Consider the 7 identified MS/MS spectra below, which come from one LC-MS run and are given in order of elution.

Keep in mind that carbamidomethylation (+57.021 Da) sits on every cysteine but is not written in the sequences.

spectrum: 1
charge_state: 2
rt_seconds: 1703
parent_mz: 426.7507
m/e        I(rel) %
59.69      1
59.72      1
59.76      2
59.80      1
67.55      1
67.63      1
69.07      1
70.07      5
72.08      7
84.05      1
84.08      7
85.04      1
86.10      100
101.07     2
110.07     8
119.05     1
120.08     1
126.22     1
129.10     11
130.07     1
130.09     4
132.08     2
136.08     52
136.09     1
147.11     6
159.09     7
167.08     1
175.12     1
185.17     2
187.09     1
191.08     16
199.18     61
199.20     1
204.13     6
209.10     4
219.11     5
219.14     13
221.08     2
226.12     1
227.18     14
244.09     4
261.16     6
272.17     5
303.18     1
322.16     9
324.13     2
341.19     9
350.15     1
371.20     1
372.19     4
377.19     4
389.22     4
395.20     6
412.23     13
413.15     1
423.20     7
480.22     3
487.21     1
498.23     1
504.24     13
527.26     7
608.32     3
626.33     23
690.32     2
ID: LIVDAHGK (confident)
Mass error: +0.4 ppm; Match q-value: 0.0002
Interpreted peaks: 147.11 y1 +K, 204.13 y2 +G, 341.19 y3 +H, 412.23 y4 +A, 527.26 y5 +D, 626.33 y6 +V, 227.18 b2 +LI, 129.10 y1-H2O, 130.09 y1-NH3, 395.20 y4-NH3, 608.32 y6-H2O, 199.18 a2, 209.10 internal-AH, 324.13 internal-DAH, 423.20 internal-VDAH, 72.08 V immonium, 84.08 K-NH3 immonium, 86.10 L/I immonium, 110.07 H immonium

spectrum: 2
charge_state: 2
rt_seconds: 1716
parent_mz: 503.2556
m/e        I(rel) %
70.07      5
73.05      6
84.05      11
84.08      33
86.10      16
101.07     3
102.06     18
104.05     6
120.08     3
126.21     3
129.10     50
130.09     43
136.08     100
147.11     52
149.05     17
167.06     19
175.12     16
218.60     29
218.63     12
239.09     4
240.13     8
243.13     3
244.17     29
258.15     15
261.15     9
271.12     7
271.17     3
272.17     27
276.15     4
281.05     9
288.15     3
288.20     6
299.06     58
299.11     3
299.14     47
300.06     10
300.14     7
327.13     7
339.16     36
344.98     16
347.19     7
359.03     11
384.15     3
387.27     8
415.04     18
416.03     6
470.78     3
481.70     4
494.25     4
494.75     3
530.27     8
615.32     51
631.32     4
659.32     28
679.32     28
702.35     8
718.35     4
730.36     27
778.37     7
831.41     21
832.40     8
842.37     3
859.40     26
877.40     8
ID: MRLEEAEK (confident)
Mass error: +0.6 ppm; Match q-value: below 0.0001
Interpreted peaks: 147.11 y1 +K, 276.15 y2 +E, 347.19 y3 +A, 718.35 y6 +LEE, 288.15 b2 +MR, 530.27 b4 +LE, 659.32 b5 +E, 730.36 b6 +A, 859.40 b7 +E, 129.10 y1-H2O, 130.09 y1-NH3, 258.15 y2-H2O, 271.12 b2-NH3, 842.37 b7-NH3, 831.41 a7, 494.25 p-H2O++, 494.75 p-NH3++, 84.05 E-H2O immonium, 84.08 K-NH3 immonium, 86.10 L/I immonium, 102.06 E immonium, 104.05 M immonium

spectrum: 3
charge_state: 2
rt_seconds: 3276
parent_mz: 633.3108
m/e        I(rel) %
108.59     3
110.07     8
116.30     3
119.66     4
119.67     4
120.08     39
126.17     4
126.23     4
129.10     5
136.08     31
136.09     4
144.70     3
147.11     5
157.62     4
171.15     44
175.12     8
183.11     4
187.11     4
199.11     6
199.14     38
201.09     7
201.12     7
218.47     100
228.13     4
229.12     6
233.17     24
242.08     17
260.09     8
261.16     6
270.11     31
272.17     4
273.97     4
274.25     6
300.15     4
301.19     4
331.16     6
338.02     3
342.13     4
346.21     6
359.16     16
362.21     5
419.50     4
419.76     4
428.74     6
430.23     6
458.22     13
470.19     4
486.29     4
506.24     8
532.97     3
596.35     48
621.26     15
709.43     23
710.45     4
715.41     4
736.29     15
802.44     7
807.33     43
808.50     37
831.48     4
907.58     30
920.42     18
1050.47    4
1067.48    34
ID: VVFLADDEMAR (confident)
Mass error: -4.0 ppm; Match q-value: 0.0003
Interpreted peaks: 175.12 y1 +R, 506.24 y4 +EMA, 621.26 y5 +D, 736.29 y6 +D, 807.33 y7 +A, 920.42 y8 +L, 1067.48 y9 +F, 199.14 b2 +VV, 346.21 b3 +F, 171.15 a2, 300.15 internal-LAD, 120.08 F immonium
Apparently also in the isolation window: GSDVVVIPAGVPR [z=2] - 260.09 b3, 272.17 y2, 359.16 b4, 458.22 b5, 596.35 y6, 709.43 y7, 808.50 y8, 907.58 y9

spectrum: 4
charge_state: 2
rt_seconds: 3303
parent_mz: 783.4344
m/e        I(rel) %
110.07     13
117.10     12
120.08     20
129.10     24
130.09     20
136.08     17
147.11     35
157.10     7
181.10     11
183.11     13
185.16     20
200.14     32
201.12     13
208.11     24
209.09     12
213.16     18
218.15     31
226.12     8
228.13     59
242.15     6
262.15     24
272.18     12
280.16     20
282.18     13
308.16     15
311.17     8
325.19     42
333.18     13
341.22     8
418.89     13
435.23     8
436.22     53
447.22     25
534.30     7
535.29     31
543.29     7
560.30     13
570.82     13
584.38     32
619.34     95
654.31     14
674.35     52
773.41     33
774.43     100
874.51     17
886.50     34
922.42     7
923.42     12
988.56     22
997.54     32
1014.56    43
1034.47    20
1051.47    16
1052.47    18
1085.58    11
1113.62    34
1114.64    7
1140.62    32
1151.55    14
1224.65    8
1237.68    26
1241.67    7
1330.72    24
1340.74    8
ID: QPVQVQLVNLNDAK (confident)
Mass error: -2.0 ppm; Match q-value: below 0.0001
Interpreted peaks: 147.11 y1 +K, 218.15 y2 +A, 333.18 y3 +D, 447.22 y4 +N, 560.30 y5 +L, 674.35 y6 +N, 773.41 y7 +V, 886.50 y8 +L, 1014.56 y9 +Q, 1113.62 y10 +V, 1241.67 y11 +Q, 1340.74 y12 +V, 226.12 b2 +QP, 325.19 b3 +V, 129.10 y1-H2O, 130.09 y1-NH3, 200.14 y2-H2O, 201.12 y2-NH3, 997.54 y9-NH3, 1224.65 y11-NH3, 208.11 b2-H2O, 209.09 b2-NH3, 308.16 b3-NH3, 435.23 b4-H2O, 436.22 b4-NH3, 534.30 b5-H2O, 535.29 b5-NH3, 874.51 b8-H2O, 988.56 b9-H2O, 1330.72 b12-H2O, 774.43 p-H2O++, 185.16 internal-LV-CO, 213.16 internal-LV, 228.13 internal-VQ, 341.22 internal-VQL
Apparently also in the isolation window: AGLSPPSDASVPQIVK [z=2] - 242.15 b3, 584.38 y5, 1140.62 y11, 1237.68 y12

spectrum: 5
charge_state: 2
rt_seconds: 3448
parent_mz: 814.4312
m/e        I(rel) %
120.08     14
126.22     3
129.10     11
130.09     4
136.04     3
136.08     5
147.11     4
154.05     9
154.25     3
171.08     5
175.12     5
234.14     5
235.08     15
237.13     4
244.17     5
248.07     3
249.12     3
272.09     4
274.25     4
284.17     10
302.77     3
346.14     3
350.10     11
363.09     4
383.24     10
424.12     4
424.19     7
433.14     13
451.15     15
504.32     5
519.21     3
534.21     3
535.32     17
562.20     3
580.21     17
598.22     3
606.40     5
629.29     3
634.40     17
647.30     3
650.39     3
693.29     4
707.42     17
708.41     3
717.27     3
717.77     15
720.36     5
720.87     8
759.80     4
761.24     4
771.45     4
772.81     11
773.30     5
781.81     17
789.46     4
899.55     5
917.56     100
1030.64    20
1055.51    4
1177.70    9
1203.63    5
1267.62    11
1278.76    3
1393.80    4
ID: SM[Oxidation]DTFLPLGPAVVHK (confident)
Mass error: +2.4 ppm; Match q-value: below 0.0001
Interpreted peaks: 147.11 y1 +K, 284.17 y2 +H, 383.24 y3 +V, 650.39 y6 +PAV, 707.42 y7 +G, 917.56 y9 +PL, 1030.64 y10 +L, 1177.70 y11 +F, 1278.76 y12 +T, 1393.80 y13 +D, 235.08 b2 +SM[Oxidation], 350.10 b3 +D, 451.15 b4 +T, 598.22 b5 +F, 129.10 y1-H2O, 130.09 y1-NH3, 171.08 b2-CH4SO, 433.14 b4-H2O, 580.21 b5-H2O, 647.30 b6-CH4SO, 693.29 b6-H2O, 237.13 internal-VH, 249.12 internal-TF, 535.32 internal-PLGPAV, 120.08 F immonium

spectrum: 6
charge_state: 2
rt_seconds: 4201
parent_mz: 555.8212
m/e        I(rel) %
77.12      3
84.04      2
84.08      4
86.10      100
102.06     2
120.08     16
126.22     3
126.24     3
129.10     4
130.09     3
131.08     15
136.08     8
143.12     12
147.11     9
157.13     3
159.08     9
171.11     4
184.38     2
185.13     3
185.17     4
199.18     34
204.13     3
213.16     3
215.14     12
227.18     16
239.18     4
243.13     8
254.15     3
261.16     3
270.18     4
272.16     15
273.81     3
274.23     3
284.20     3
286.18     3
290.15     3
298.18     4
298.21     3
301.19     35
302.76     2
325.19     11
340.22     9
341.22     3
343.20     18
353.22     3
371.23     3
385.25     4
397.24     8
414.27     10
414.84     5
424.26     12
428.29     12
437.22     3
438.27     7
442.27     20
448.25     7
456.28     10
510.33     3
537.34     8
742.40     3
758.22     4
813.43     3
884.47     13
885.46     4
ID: ILAAFFFPGK (confident)
Mass error: +0.4 ppm; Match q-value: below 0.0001
Interpreted peaks: 147.11 y1 +K, 204.13 y2 +G, 301.19 y3 +P, 448.25 y4 +F, 742.40 y6 +FF, 813.43 y7 +A, 884.47 y8 +A, 227.18 b2 +IL, 298.21 b3 +A, 129.10 y1-H2O, 130.09 y1-NH3, 199.18 a2, 157.13 internal-LA-CO, 185.13 internal-LA, 290.15 internal-AAF, 437.22 internal-AAFF, 84.08 K-NH3 immonium, 86.10 L/I immonium, 120.08 F immonium

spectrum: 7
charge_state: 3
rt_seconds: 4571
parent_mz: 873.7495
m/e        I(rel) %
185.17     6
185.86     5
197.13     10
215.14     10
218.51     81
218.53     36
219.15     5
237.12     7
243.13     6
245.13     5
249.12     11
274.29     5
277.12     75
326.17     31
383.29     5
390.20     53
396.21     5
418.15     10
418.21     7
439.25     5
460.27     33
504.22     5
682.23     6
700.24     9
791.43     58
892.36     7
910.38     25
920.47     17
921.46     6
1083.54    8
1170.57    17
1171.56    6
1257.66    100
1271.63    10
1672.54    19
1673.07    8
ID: SGCM[Oxidation]FTPIPVELTSYEPETFGLK (probable)
Mass error: -0.7 ppm; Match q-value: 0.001
Interpreted peaks: 791.43 y7, 920.47 y8 +E, 1083.54 y9 +Y, 1170.57 y10 +S, 1271.63 y11 +T, 700.24 b6, 910.38 b8 +PI, 682.23 b6-H2O, 892.36 b8-H2O, 1171.56 b11-CH4SO, 326.17 internal-PVE

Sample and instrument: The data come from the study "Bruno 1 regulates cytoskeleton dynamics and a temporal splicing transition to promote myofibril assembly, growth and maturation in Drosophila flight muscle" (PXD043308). Sample: Drosophila melanogaster. Sample details: material: flight muscle. Digested with trypsin. The spectra come from Q Exactive HF, and fragmentation was by HCD.